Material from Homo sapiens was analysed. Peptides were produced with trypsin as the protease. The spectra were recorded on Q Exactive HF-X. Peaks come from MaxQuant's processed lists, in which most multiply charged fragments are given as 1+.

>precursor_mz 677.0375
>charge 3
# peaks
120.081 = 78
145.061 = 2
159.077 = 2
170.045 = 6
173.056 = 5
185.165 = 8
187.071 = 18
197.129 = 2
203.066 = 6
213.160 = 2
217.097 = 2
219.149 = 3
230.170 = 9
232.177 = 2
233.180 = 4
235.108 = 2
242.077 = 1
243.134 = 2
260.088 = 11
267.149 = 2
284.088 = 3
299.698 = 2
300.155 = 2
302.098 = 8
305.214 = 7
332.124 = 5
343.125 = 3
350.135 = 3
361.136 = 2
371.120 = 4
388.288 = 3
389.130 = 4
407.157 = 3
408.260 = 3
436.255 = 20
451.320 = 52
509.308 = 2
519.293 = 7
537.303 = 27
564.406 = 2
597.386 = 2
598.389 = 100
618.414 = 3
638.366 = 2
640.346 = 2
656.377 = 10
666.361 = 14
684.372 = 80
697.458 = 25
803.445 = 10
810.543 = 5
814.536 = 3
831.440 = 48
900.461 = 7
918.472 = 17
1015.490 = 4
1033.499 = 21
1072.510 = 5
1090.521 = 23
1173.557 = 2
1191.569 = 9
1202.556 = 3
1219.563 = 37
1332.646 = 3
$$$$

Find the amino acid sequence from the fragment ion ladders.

Precursor m/z 677.0375, charge 3+, neutral mass 2028.091 Da.

The y series goes from the C-terminus, and its starting value is water plus a proton (19.018):
y1 451.320: +432.302 = K(+304.21)
y2 598.389: +147.069 = F
y3 697.458: +99.069 = V
y4 810.543: +113.085 = L/I
End of the y ladder to MH+: 1218.55 = a gap, not read here

b fragments, read from the N-terminus, starting with one proton (1.007):
b1 436.255: +435.248 = M with the terminal +304.21
b2 537.303: +101.048 = T
b3 684.372: +147.069 = F
b4 831.440: +147.068 = F
b5 918.472: +87.032 = S
b6 1033.499: +115.027 = D
b7 1090.521: +57.022 = G
b8 1219.563: +129.042 = E
b9 1332.646: +113.083 = L/I
From the final b ion to the full peptide (MH+, water subtracted): 678.44 = a gap, not read here

Matched peptide: [TMTpro]-MTFFSDGELVFK[TMTpro]. Calculated mass: 2028.089 Da. These steps cannot tell L from I.

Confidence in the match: 99%
Annotation: 598.389 is y2, 684.372 is b3, 120.081 is immonium F, 451.320 is y1, 831.440 is b4, 1219.563 is b8, 537.303 is b2, 697.458 is y3, 1090.521 is b7, 1033.499 is b6, 436.255 is b1, 187.071 is internal GE, 918.472 is b5, 666.361 is b3-18, 260.088 is internal SDG, 656.377 is a3, 803.445 is a4, 1191.569 is a8, 302.098 is internal DGE, 185.165 is internal LV-28, 305.214 is cleaved tag, 900.461 is b5-18, 519.293 is b2-18, 203.066 is internal SD, 332.124 is internal FSD-18, 1072.510 is b7-18, 810.543 is y4, 173.056 is internal DG, 389.130 is internal SDGE, 1015.490 is b6-18, 408.260 is a1, 284.088 is internal DGE-18, 1332.646 is b9, 350.135 is internal FSD, 407.157 is internal FSDG, 217.097 is internal FS-18, 235.108 is internal FS, 300.155 is internal GEL, 243.134 is internal EL, 213.160 is internal LV, 159.077 is internal GE-28, 509.308 is a2, 145.061 is internal DG-28, 299.698 is y2(2+), 242.077 is internal SDG-18